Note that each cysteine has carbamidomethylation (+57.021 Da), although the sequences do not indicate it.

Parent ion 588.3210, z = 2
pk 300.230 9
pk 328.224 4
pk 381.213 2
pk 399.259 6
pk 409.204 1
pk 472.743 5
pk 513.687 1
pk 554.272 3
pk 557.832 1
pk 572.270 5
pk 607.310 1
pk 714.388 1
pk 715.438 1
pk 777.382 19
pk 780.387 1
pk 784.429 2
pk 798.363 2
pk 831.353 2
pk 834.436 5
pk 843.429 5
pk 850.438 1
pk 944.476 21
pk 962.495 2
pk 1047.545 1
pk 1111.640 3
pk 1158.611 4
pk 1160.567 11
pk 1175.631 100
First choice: unknown

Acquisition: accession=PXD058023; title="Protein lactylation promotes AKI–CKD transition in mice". Species of origin: Mus musculus. Recorded for this sample: material: kidney. The protease used was trypsin. Data were collected on timsTOF Pro. Peaks come from MaxQuant's processed lists, in which most multiply charged fragments are given as 1+.